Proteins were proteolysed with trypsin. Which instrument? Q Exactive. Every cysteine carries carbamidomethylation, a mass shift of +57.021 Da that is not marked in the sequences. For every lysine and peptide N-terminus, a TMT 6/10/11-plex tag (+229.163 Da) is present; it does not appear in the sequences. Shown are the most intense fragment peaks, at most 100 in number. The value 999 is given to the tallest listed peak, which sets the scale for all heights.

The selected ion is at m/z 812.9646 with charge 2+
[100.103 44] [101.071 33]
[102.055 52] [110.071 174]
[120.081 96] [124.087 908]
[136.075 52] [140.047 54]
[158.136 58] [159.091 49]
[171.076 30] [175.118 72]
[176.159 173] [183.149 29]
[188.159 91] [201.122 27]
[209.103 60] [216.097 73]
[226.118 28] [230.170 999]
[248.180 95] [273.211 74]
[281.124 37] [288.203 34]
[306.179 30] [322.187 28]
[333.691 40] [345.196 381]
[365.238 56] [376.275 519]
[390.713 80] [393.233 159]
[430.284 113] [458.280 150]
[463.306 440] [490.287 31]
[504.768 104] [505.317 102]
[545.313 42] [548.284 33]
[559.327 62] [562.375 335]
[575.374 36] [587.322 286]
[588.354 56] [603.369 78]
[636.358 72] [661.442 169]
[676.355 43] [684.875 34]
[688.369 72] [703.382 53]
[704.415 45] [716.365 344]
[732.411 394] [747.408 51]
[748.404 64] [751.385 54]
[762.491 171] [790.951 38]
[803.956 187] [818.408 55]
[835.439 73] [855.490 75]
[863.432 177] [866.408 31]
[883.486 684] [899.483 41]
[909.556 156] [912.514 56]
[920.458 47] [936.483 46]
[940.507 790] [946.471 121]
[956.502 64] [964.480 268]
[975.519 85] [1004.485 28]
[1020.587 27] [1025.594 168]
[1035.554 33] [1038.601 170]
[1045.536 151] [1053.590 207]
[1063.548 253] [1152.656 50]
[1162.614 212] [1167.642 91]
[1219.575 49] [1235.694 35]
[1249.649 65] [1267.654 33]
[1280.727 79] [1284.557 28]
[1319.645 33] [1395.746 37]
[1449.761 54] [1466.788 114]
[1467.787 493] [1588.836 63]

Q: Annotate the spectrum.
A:
ion	m/z
y1	376.275
y2	463.306
y3	562.375
y4	661.442
y5	762.491
y6	909.556
y7	1038.601
y8	1167.642
y9	1280.727
b1	345.196
b2	458.280
b3	587.322
b4	716.365
b5	863.432
b6	964.480
b7	1063.548
b8	1162.614
b9	1249.649
y7-H2O	1020.587
b6-H2O	946.471
b7-H2O	1045.536
a2	430.284
a3	559.327
a4	688.369
a5	835.439
a6	936.483
a7	1035.554
prec-H2O++	803.956
imm(E)	102.055
imm(F)	120.081
tag ion	230.170

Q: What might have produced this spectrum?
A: DLEEFTVVSK (99%)

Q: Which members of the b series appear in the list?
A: b1, b2, b3, b4, b5, b6, b7, b8 and b9.